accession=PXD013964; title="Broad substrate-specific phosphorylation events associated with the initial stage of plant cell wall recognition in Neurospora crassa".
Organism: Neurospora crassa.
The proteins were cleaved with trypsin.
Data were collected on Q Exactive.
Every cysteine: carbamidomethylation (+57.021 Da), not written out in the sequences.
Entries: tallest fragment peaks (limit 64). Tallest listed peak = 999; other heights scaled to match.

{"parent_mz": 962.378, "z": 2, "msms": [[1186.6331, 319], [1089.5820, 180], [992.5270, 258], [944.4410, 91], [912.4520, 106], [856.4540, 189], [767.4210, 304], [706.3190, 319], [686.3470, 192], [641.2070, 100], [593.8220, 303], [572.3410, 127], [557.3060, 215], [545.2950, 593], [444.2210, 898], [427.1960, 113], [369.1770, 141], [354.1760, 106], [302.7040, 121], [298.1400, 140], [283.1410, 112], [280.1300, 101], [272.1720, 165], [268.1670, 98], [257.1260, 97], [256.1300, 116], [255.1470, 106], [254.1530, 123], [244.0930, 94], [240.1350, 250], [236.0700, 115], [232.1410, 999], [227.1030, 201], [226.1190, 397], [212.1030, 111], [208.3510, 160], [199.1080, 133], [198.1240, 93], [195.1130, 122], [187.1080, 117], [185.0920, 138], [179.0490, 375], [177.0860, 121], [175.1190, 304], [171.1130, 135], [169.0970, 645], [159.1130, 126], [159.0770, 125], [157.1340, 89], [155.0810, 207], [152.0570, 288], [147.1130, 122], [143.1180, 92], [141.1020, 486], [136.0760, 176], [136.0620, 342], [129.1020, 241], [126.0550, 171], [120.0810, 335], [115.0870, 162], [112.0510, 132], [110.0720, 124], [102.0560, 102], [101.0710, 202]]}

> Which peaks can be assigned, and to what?
y1 175.1190
y2 232.1410
y4 444.2210
y5 557.3060
y6 686.3470
y8 856.4540
b2 169.0970
b3 298.1400
y4-NH3 427.1960
b3-H2O 280.1300
a2 141.1020
imm. E 102.0560

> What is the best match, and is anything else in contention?
APES(ph)DDDEEGIEIPDGR
Estimated confidence: 99%
Lower-ranked matches: nothing close

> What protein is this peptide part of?
Diploid state maintenance protein chpA (NCU03087, V5IRK3), residues 110 to 126.